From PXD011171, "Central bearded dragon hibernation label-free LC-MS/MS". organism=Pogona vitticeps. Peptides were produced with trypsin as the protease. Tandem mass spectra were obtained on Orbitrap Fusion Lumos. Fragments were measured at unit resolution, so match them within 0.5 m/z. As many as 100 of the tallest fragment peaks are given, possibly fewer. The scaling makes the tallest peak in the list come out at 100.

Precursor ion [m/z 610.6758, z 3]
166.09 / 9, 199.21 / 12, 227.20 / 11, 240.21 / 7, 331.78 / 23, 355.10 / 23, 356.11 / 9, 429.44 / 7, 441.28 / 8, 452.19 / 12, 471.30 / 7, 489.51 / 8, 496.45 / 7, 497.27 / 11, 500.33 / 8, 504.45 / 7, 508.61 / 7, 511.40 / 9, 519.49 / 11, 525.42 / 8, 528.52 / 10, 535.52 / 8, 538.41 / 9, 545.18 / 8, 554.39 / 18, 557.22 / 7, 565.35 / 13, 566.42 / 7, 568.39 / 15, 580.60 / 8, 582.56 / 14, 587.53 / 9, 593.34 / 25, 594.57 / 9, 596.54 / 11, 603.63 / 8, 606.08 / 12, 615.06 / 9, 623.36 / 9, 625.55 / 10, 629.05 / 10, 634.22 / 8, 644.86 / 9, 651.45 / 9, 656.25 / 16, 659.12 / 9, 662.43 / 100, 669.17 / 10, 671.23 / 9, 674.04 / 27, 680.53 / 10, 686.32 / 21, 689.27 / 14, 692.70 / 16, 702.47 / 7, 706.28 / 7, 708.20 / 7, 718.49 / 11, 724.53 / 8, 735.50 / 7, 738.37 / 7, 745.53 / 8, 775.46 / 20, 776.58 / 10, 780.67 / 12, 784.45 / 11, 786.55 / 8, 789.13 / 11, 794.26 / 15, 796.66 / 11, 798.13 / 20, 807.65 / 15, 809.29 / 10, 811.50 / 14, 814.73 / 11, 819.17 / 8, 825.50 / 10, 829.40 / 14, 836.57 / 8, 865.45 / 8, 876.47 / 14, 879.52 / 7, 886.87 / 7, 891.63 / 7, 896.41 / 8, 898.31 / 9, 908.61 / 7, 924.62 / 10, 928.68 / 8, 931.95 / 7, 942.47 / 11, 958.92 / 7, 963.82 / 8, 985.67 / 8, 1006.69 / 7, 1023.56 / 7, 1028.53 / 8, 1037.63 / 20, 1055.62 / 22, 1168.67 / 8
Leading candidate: LLEKPPEFTLPLYNR
Conf.: very strong, 99%
PTMs: none
Monoisotopic mass: 1829.0087 Da
Precursor error: -1.7 ppm
Matched intensity: 27%
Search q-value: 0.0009
Fragment assignments: {"199.21": "a2", "227.20": "b2", "452.19": "y3", "519.49": "b9-H2O(2+)", "528.52": "b9(2+)", "565.35": "y4", "625.55": "y10(2+)", "662.43": "y5", "674.04": "y11(2+)", "775.46": "y6", "776.58": "y6 M+1", "876.47": "y7", "1023.56": "y8", "1037.63": "b9-H2O", "1055.62": "b9", "1168.67": "b10"}